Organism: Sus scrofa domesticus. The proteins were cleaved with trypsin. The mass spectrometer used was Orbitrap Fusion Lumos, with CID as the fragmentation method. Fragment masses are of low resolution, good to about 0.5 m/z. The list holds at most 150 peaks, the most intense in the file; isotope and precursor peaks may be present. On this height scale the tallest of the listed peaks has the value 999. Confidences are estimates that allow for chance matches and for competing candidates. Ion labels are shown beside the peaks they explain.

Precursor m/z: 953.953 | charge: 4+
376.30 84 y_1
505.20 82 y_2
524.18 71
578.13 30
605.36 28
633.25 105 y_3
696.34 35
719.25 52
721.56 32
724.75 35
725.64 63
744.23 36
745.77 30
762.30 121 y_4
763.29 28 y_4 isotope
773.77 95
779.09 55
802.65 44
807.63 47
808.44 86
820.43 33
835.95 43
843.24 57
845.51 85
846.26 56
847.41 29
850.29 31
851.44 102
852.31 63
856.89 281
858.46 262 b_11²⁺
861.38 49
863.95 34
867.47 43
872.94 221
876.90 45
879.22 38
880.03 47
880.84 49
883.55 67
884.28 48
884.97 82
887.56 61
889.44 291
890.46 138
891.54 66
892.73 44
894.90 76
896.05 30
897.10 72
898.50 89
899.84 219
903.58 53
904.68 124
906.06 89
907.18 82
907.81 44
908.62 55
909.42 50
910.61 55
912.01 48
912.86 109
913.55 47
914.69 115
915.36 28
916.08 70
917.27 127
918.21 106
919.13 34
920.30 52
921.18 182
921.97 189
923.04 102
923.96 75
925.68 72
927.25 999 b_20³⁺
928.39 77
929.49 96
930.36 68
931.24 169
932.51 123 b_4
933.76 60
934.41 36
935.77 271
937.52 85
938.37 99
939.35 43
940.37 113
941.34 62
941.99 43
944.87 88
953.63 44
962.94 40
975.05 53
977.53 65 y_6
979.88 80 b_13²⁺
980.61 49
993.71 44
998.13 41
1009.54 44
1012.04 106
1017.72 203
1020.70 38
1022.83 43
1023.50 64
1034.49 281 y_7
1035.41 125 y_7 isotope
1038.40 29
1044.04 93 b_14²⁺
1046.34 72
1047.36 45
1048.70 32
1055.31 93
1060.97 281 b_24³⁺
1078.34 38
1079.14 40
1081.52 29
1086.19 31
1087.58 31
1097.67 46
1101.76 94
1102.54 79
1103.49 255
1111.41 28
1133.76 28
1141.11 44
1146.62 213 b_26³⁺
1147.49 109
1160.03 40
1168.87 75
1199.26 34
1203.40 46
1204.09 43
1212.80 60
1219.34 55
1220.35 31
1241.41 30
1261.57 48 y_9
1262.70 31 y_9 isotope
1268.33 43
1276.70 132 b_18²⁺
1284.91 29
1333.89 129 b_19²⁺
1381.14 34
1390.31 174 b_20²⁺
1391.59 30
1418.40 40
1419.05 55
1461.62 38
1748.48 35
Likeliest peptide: [TMT6plex]-SK[TMT6plex]EEDHEESADQDQSYSQNLGSQEQEK[TMT6plex]
Confidence: 0.99
Chemical formula: C148[13C]12H249N40[15N]3O64
Theoretical neutral mass: 3811.7865 Da
Matched intensity: 27%
Backbone bonds with an ion: 12 of 26
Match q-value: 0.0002
Precursor neutral mass: 3811.783 Da